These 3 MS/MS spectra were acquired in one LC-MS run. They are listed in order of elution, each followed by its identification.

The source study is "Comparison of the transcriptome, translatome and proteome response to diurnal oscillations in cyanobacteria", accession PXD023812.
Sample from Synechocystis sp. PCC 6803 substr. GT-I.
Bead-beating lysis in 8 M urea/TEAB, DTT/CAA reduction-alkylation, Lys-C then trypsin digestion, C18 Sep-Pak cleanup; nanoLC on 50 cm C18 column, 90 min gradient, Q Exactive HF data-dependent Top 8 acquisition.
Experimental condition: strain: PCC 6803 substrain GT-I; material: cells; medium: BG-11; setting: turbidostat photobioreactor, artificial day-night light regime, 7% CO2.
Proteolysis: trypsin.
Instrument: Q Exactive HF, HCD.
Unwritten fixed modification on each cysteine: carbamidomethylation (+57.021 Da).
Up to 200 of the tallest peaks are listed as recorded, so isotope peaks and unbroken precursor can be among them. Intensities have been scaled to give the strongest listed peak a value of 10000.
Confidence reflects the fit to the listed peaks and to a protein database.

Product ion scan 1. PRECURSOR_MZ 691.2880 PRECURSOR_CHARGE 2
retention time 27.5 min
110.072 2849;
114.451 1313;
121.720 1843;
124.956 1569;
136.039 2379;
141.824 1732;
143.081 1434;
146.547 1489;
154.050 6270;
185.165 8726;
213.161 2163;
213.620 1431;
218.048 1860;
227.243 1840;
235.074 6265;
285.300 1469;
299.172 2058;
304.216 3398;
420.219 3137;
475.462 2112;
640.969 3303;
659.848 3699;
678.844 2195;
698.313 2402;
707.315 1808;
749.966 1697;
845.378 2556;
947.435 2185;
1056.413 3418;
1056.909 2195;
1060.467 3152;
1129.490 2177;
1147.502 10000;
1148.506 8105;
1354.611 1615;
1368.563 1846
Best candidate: SM[Oxidation]SGGTFYDSGTR
Conf.: 90%
Formula: C56H84N16O23S; Calculated monoisotopic mass: 1380.5616 Da; Precursor mass error: -0.1 ppm; From protein: General secretion pathway protein G (hofG, P73704); Taxon: Synechocystis sp.; Measured neutral mass: 1380.561 Da
Fragment matches: 235.074 [b2]; 420.219 [y4]; 698.313 [y6]; 845.378 [y7]; 1060.467 [y10]; 1129.490 [y11-H2O]; 1147.502 [y11]; 1148.506 [y11 M+1]

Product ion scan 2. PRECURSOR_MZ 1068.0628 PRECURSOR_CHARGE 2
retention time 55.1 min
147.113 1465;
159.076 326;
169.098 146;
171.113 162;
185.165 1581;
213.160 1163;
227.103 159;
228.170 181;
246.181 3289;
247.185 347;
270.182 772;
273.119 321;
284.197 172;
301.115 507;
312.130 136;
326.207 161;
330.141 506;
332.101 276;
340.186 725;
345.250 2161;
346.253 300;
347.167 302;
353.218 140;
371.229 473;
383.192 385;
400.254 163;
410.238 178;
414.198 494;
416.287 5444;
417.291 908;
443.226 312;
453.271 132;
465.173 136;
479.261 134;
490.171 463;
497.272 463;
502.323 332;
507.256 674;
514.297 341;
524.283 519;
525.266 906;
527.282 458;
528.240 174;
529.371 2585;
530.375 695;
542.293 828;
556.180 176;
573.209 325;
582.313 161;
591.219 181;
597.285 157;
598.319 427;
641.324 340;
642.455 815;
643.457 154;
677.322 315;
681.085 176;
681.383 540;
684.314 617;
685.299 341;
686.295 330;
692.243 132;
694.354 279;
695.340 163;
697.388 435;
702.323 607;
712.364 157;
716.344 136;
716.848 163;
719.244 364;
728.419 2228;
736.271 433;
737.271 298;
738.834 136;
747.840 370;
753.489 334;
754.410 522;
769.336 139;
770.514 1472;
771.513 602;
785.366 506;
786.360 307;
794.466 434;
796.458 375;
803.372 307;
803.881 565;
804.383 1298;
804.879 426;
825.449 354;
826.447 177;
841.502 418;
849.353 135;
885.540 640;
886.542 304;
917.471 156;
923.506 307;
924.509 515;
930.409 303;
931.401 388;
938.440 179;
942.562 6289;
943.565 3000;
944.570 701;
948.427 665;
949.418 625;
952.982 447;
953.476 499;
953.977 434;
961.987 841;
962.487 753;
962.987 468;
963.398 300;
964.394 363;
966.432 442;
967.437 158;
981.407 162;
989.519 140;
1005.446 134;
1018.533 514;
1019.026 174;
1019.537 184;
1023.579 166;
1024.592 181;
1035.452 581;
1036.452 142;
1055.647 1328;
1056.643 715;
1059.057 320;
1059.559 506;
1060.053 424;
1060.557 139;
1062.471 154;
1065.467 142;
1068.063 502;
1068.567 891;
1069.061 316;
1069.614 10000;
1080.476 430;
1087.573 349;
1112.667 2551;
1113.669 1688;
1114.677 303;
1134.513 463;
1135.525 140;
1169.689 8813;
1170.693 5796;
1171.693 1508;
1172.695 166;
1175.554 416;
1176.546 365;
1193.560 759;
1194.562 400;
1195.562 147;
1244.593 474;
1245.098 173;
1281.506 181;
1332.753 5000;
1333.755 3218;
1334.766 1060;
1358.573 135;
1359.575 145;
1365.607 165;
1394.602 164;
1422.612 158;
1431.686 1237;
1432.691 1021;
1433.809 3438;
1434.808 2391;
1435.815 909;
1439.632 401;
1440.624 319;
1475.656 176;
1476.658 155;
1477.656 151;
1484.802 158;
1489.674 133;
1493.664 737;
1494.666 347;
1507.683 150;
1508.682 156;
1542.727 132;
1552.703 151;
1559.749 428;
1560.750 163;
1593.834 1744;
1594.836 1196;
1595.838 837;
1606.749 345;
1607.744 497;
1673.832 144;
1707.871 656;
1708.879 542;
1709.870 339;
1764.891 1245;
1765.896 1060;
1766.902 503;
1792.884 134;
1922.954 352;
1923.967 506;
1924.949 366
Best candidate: VLGTGNCTYGGIGDQIIAVVK
Conf.: 99%
Formula: C93H155N25O30S; Calculated monoisotopic mass: 2134.1092 Da; Precursor mass error: +0.8 ppm; From protein: Large ribosomal subunit protein uL14 (rplN, P73310); Taxon: Synechocystis sp.; Measured neutral mass: 2134.111 Da
Fragment matches: 147.113 [y1]; 159.076 [GT internal]; 171.113 [LG internal]; 185.165 [a2]; 213.160 [b2]; 228.170 [y2-H2O]; 246.181 [y2]; 247.185 [y2 M+1]; 270.182 [b3]; 273.119 [TGN internal]; 284.197 [IAV internal]; 301.115 [GDQ internal]; 330.141 [GTGN internal]; 332.101 [GNC internal]; 345.250 [y3]; 346.253 [y3 M+1]; 353.218 [b4-H2O]; 371.229 [b4]; 410.238 [b5-H2O]; 414.198 [IGDQ internal]; 416.287 [y4]; 417.291 [y4 M+1]; 514.297 [a6]; 524.283 [b6-H2O]; 525.266 [b6-NH3]; 529.371 [y5]; 530.375 [y5 M+1]; 542.293 [b6]; 642.455 [y6]; 643.457 [y6 M+1]; 684.314 [b7-H2O]; 685.299 [b7-NH3]; 702.323 [b7]; 753.489 [y7-NH3]; 770.514 [y7]; 771.513 [y7 M+1]; 785.366 [b8-H2O]; 803.372 [b8]; 885.540 [y8]; 886.542 [y8 M+1]; 938.440 [a9]; 942.562 [y9]; 943.565 [y9 M+1]; 944.570 [y9 M+2]; 948.427 [b9-H2O]; 952.982 [y19-H2O++]; 953.476 [y19-H2O++ M+1]; 953.977 [y19-H2O++ M+2]; 961.987 [y19++]; 962.487 [y19++ M+1]; 962.987 [y19++ M+2]; 966.432 [b9]; 967.437 [b9 M+1]; 1005.446 [b10-H2O]; 1018.533 [y20++]; 1055.647 [y10]; 1056.643 [y10 M+1]; 1059.057 [prec-H2O++]; 1059.559 [prec-H2O++ M+1]; 1060.053 [prec-H2O++ M+2]; 1060.557 [prec-H2O++ M+3]; 1062.471 [b11-H2O]; 1068.063 [prec++]; 1068.567 [prec++ M+1]; 1069.061 [prec++ M+2]; 1080.476 [b11]; 1112.667 [y11]; 1113.669 [y11 M+1]; 1114.677 [y11 M+2]; 1169.689 [y12]; 1170.693 [y12 M+1]; 1171.693 [y12 M+2]; 1172.695 [y12 M+3]; 1175.554 [b12-H2O]; 1193.560 [b12]; 1194.562 [b12 M+1]; 1195.562 [b12 M+2]; 1332.753 [y13]; 1333.755 [y13 M+1]; 1334.766 [y13 M+2]; 1365.607 [b14]; 1433.809 [y14]; 1434.808 [y14 M+1]; 1435.815 [y14 M+2]; 1475.656 [b15-H2O]; 1476.658 [b15-H2O M+1]; 1477.656 [b15-H2O M+2]; 1493.664 [b15]; 1494.666 [b15 M+1]; 1593.834 [y15]; 1594.836 [y15 M+1]; 1595.838 [y15 M+2]; 1606.749 [b16]; 1607.744 [b16 M+1]; 1707.871 [y16]; 1708.879 [y16 M+1]; 1709.870 [y16 M+2]; 1764.891 [y17]; 1765.896 [y17 M+1]; 1766.902 [y17 M+2]; 1922.954 [y19]; 1923.967 [y19 M+1]

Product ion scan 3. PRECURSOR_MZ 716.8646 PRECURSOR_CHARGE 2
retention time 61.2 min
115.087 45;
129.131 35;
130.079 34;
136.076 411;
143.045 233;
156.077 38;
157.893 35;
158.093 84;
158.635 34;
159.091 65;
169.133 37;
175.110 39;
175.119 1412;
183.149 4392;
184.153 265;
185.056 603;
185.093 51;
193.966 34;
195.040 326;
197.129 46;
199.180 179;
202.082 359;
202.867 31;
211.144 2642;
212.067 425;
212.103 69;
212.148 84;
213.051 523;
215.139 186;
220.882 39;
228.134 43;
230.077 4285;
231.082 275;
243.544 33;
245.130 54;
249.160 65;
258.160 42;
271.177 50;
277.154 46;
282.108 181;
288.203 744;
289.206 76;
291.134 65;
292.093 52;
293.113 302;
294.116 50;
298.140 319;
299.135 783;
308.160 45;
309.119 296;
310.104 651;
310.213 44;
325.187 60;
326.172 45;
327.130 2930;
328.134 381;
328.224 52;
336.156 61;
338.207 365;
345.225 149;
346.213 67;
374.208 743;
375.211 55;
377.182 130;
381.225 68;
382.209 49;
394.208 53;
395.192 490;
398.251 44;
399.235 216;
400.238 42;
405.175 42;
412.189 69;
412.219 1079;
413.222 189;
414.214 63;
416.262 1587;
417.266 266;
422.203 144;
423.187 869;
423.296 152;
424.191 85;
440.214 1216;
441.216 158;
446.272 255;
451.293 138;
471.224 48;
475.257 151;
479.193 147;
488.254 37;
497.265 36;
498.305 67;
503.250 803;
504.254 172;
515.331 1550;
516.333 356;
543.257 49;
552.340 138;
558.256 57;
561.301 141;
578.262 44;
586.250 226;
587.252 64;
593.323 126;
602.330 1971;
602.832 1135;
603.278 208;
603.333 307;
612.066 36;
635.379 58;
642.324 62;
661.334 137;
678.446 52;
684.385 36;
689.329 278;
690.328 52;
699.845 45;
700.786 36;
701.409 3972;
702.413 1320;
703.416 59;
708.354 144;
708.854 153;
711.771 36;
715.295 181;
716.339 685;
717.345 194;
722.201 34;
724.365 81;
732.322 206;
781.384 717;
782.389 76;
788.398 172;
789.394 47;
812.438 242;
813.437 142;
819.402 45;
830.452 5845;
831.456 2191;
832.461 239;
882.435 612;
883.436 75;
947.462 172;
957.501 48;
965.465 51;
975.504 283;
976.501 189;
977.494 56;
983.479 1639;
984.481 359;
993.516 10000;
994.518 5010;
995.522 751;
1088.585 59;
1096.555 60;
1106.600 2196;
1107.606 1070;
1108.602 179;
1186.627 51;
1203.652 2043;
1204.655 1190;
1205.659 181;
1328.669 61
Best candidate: DNPLYEWVQIR
Conf.: 99%
Formula: C66H97N17O19; Calculated monoisotopic mass: 1431.7147 Da; Precursor mass error: -0.0 ppm; From protein: Cation or drug efflux system protein (slr0794, Q55935); Taxon: Synechocystis sp.; Measured neutral mass: 1431.715 Da
Fragment matches: 136.076 [Y immonium]; 158.093 [y1-NH3]; 159.091 [W immonium]; 175.119 [y1]; 183.149 [PL-CO internal]; 184.153 [PL-CO internal M+1]; 202.082 [a2]; 211.144 [PL internal]; 212.067 [b2-H2O]; 212.103 [NP internal]; 212.148 [PL internal M+1]; 213.051 [b2-NH3]; 228.134 [VQ internal]; 230.077 [b2]; 231.082 [b2 M+1]; 249.160 [LY-CO internal]; 271.177 [y2-NH3]; 277.154 [LY internal]; 288.203 [y2]; 289.206 [y2 M+1]; 293.113 [YE internal]; 294.116 [YE internal M+1]; 299.135 [a3]; 309.119 [b3-H2O]; 310.104 [b3-NH3]; 325.187 [NPL internal]; 327.130 [b3]; 328.134 [b3 M+1]; 374.208 [PLY internal]; 375.211 [PLY internal M+1]; 398.251 [y3-H2O]; 399.235 [y3-NH3]; 400.238 [y3-NH3 M+1]; 412.219 [a4]; 413.222 [a4 M+1]; 414.214 [WVQ internal]; 416.262 [y3]; 417.266 [y3 M+1]; 422.203 [b4-H2O]; 423.187 [b4-NH3]; 424.191 [b4-NH3 M+1]; 440.214 [b4]; 441.216 [b4 M+1]; 479.193 [YEW internal]; 488.254 [y7-H2O++]; 497.265 [y7++]; 498.305 [y4-NH3]; 503.250 [PLYE internal]; 504.254 [PLYE internal M+1]; 515.331 [y4]; 516.333 [y4 M+1]; 543.257 [EWVQ internal]; 578.262 [YEWV internal]; 586.250 [b5-NH3]; 587.252 [b5-NH3 M+1]; 593.323 [y9-H2O++]; 602.330 [y9++]; 602.832 [y9++ M+1]; 603.278 [b5]; 603.333 [y9++ M+2]; 684.385 [y5-NH3]; 689.329 [PLYEW internal]; 690.328 [PLYEW internal M+1]; 701.409 [y5]; 702.413 [y5 M+1]; 703.416 [y5 M+2]; 708.354 [prec-NH3++]; 708.854 [prec-NH3++ M+1]; 732.322 [b6]; 788.398 [PLYEWV internal]; 812.438 [y6-H2O]; 813.437 [y6-H2O M+1]; 830.452 [y6]; 831.456 [y6 M+1]; 832.461 [y6 M+2]; 975.504 [y7-H2O]; 976.501 [y7-H2O M+1]; 993.516 [y7]; 994.518 [y7 M+1]; 995.522 [y7 M+2]; 1088.585 [y8-H2O]; 1106.600 [y8]; 1107.606 [y8 M+1]; 1108.602 [y8 M+2]; 1186.627 [y9-NH3]; 1203.652 [y9]; 1204.655 [y9 M+1]; 1205.659 [y9 M+2]